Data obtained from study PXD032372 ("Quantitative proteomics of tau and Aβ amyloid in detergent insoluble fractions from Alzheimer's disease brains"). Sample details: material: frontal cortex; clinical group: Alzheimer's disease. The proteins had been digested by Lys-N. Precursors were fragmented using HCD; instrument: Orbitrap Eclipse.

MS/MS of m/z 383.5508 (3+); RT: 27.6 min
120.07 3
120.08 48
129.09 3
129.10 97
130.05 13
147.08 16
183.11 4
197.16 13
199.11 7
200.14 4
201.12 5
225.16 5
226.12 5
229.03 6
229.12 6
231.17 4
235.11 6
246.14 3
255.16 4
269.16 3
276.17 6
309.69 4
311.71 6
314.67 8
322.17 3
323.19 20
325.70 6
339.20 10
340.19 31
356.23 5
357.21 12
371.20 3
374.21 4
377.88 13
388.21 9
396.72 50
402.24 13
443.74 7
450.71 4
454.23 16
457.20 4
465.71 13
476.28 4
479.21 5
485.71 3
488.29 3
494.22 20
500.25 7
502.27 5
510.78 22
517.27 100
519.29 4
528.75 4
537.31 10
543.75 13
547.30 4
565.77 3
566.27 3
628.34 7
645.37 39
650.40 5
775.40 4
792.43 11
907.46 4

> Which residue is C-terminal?
Glutamine, symbol Q.

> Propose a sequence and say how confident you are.
KLDFKDRVQ (prob. 0.99)

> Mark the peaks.
imm F	120.08
y1-NH3	130.05
y1	147.08
b2-NH3	225.16
y2-NH3	229.12
y2	246.14
int. FK	276.17
y5-NH3²⁺	314.67
y5²⁺	323.19
b3-H2O	339.20
b3-NH3	340.19
b3	357.21
int. DRV	371.20
b6²⁺	374.21
p-NH3³⁺	377.88
y6-NH3²⁺	388.21
y6²⁺	396.72
y3	402.24
b7-NH3²⁺	443.74
y7²⁺	454.23
y4-NH3	500.25
y8²⁺	510.78
y4	517.27
int. FKDR	547.30
y5-NH3	628.34
y5	645.37
y6-NH3	775.40
y6	792.43
y7	907.46

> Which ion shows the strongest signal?
m/z: 517.27 | Ion: y4 | Description: the last 4 residues (DRVQ), charge 1+

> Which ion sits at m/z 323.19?
For m/z 323.19, the assignment is y5²⁺: the last 5 residues (KDRVQ), charge 2+.

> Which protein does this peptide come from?
Microtubule-associated protein tau (MAPT, P10636), residues 660 to 668.